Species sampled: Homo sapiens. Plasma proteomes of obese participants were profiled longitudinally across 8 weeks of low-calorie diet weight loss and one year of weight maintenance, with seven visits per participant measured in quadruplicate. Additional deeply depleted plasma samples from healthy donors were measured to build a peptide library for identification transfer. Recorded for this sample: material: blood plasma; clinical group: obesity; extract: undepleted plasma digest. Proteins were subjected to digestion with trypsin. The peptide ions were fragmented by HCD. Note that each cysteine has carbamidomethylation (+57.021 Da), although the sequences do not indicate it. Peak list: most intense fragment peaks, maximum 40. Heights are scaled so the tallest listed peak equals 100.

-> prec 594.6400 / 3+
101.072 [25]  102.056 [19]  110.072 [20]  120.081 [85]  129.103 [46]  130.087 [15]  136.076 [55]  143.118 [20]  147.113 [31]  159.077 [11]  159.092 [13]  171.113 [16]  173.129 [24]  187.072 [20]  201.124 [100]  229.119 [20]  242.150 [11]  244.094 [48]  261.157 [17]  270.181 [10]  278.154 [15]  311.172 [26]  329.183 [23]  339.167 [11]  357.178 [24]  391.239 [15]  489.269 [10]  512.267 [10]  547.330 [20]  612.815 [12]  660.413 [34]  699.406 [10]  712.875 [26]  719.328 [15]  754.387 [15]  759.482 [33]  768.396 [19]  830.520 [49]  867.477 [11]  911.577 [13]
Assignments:
147.113,y1
261.157,y2
489.269,y4
754.387,y6
867.477,y7
612.815,y10 2+
712.875,y12 2+
229.119,b2
357.178,b3
129.103,y1-H2O
130.087,y1-NH3
768.396,y13-NH3 2+
339.167,b3-H2O
201.124,a2
329.183,a3
101.072,Q immonium
102.056,E immonium
110.072,H immonium
Best hit: DLQSLEDILHQVENK at M+1
Certainty: 0.90
Elemental formula: C76H125N21O28 | Calculated mass: 1779.9003 Da | Explained intensity: 45% | From protein: Fibrinogen gamma chain (FGG, P02679) | Species: Homo sapiens | Stretches of unproven order: D1-L2, S4-L5, E6-I8, H10-Q11, V12-E13